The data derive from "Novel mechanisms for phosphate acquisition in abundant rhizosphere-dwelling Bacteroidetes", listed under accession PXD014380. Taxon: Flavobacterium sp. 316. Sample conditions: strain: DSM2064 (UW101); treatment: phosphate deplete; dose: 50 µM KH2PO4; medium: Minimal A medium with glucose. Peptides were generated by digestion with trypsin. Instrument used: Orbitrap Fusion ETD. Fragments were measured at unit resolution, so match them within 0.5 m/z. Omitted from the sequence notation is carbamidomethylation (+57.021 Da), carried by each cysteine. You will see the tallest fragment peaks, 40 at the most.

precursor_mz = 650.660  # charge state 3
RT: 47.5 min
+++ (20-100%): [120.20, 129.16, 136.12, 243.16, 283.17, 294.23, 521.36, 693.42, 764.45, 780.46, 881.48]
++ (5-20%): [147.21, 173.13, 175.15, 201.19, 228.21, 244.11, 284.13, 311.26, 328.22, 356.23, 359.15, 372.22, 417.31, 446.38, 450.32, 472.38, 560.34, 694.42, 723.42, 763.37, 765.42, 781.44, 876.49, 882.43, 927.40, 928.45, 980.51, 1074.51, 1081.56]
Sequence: YKNEDLIFYAGDAGVFK
Confidence in the match: 99%
Modifications: none
Formula: C92H132N20O27
Bond coverage: 9 of 16
Residues the ladder does not order: Y1-L6, G11-D12, G14-V15
Assignments: {"immonium F": 120.20, "y1-18": 129.16, "immonium Y": 136.12, "y1": 147.21, "y2": 294.23, "y4": 450.32, "y5": 521.36, "y7": 693.42, "y7 iso1": 694.42, "b6": 763.37, "y8": 764.45, "y8 iso1": 765.42, "b7": 876.49, "y9": 927.40, "y9 iso1": 928.45, "y10": 1074.51}